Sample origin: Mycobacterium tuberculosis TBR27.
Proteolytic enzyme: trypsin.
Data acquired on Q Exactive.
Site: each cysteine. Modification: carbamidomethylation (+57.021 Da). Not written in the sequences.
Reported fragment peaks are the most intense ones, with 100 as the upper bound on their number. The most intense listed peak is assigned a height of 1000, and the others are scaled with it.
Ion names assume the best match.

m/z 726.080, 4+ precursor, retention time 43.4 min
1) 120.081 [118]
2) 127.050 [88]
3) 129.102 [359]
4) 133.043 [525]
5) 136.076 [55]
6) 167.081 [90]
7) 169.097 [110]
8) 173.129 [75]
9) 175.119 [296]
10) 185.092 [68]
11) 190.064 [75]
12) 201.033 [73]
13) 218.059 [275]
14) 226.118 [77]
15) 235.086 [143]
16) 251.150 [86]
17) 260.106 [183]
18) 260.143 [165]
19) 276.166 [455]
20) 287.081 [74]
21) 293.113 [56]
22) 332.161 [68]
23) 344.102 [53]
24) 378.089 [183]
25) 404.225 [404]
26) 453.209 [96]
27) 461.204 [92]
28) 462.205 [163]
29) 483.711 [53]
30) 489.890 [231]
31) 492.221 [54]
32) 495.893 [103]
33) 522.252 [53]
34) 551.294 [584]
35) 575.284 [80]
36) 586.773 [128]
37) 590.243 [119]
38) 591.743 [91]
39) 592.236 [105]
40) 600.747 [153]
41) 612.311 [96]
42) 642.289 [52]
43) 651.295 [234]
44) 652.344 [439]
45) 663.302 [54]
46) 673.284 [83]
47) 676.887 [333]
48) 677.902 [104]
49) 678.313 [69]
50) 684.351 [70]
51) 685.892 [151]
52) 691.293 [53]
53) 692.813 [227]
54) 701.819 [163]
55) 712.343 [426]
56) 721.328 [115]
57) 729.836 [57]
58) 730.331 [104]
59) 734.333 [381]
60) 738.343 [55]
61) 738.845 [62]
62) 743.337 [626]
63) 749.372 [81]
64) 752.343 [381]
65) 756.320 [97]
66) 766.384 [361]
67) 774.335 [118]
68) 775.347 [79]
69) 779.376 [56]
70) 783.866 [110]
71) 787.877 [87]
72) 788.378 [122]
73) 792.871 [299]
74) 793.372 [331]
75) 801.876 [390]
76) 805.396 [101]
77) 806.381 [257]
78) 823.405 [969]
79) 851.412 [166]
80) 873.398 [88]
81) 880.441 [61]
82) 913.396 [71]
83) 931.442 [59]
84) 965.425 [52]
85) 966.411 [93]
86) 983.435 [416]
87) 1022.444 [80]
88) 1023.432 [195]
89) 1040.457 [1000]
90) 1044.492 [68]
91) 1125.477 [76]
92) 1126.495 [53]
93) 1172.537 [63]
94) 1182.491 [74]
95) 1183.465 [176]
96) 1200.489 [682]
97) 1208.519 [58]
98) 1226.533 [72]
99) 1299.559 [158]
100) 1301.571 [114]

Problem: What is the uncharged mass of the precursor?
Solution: With 1.00728 as the proton mass, (m/z − 1.00728) × 4 = 2900.291 Da.

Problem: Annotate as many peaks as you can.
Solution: {"y(9)": 1040.46, "y(7)": 823.41, "y(10)": 1200.49, "b(13)-H2O²⁺": 743.34, "y(4)": 551.29, "immonium C(cam)": 133.04, "y(2)": 276.17, "y(5)": 652.34, "b(6)": 712.34, "y(8)": 983.44, "y(3)": 404.23, "b(14)²⁺": 801.88, "b(13)²⁺": 752.34, "y(6)": 766.38, "b(14)-H2O²⁺ isotope": 793.37, "b(14)-H2O²⁺": 792.87, "y(1)": 175.12, "internal CG": 218.06, "y(7)-NH3": 806.38, "b(11)²⁺": 651.30, "b(12)-H2O²⁺": 692.81, "y(9)-NH3": 1023.43, "internal CGC": 378.09, "internal VC": 260.11, "y(10)-NH3": 1183.47, "b(15)²⁺": 851.41, "b(2)": 260.14, "b(4)": 462.21, "b(12)²⁺": 701.82, "y(11)": 1299.56, "y(10)²⁺": 600.75, "b(10)²⁺": 586.77, "internal PAYEE": 590.24, "immonium F": 120.08, "b(11)": 1301.57, "internal PA": 169.10, "y(10)-NH3²⁺": 592.24, "y(7)-H2O": 805.40, "internal SDIH": 453.21, "y(8)-NH3": 966.41, "internal PAYE": 461.20, "y(10)-H2O²⁺": 591.74, "internal IH": 251.15, "b(5)": 575.28, "y(9)-H2O": 1022.44, "b(20)²⁺": 1125.48, "internal CG-CO": 190.06, "a(6)": 684.35, "internal PAY": 332.16, "b(10)": 1172.54, "b(8)": 880.44, "internal YE": 293.11, "immonium Y": 136.08, "y(8)²⁺": 492.22, "y(8)-NH3²⁺": 483.71, "b(9)²⁺": 522.25, "internal PAYEET": 691.29, "b(11)-H2O²⁺": 642.29, "y(8)-H2O": 965.43}

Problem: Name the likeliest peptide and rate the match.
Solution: MKSDIHPAYEETTVVCGCGNTFQTR (near certain, 98%)

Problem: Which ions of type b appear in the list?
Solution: b2, b4, b5, b6, b8, b9, b10, b11, b12, b13, b14, b15 and b20.

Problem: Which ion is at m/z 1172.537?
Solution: The ion b(10) gives the peak at m/z 1172.537; it corresponds to the first 10 residues (MKSDIHPAYE), charge 1+.

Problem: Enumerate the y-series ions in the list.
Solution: y1, y2, y3, y4, y5, y6, y7, y8, y9, y10 and y11.